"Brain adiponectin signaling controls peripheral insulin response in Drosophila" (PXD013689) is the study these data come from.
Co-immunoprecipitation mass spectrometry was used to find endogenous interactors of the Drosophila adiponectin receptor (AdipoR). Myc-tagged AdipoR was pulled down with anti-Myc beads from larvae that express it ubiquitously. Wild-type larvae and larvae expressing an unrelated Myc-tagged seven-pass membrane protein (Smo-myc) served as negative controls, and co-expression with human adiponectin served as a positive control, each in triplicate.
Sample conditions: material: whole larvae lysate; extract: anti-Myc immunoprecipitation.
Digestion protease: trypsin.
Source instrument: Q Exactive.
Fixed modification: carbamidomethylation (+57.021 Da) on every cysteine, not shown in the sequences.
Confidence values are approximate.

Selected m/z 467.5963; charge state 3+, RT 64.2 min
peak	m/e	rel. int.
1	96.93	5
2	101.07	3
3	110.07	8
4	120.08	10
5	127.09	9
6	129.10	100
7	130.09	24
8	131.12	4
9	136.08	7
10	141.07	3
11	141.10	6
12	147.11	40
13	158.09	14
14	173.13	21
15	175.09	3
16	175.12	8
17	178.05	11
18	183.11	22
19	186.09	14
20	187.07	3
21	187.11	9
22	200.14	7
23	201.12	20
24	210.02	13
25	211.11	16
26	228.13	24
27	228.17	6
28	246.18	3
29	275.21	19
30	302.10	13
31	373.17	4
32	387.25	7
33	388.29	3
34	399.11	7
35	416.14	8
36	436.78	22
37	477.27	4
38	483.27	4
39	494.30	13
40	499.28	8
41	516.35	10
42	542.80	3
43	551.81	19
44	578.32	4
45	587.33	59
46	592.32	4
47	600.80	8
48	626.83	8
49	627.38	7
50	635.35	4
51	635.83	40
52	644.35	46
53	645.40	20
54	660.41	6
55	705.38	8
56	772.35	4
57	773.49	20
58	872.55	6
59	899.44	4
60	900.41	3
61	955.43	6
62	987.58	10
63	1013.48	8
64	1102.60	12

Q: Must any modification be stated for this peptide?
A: The answer is no.

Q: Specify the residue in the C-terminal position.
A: K (lysine).

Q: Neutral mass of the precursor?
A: Applying (m/z − 1.00728) × 3 yields 1399.767 Da.

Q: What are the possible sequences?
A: LNADDVKEQIKK
Reliability: 99%

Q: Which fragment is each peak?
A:
imm(Q)	101.07
y(1)-H2O	129.10
y(1)-NH3	130.09
y(1)	147.11
internal NA-CO	158.09
internal NA	186.09
internal AD	187.07
a(2)	200.14
b(2)-NH3	211.11
b(2)	228.13
internal VK	228.17
y(2)	275.21
internal ADD	302.10
y(6)^2	387.25
y(3)	388.29
internal NADD	416.14
y(7)^2	436.78
y(8)^2	494.30
internal KEQI	499.28
y(4)	516.35
y(9)-H2O^2	542.80
y(9)^2	551.81
y(10)-H2O^2	578.32
y(10)^2	587.33
y(5)-H2O	627.38
y(11)-H2O^2	635.35
y(11)-NH3^2	635.83
y(11)^2	644.35
y(5)	645.40
y(6)	773.49
y(7)	872.55
y(8)	987.58
b(9)	1013.48
y(9)	1102.60

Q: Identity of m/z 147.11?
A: The signal at m/z 147.11 corresponds to y(1), namely the last residue (K), charge 1+.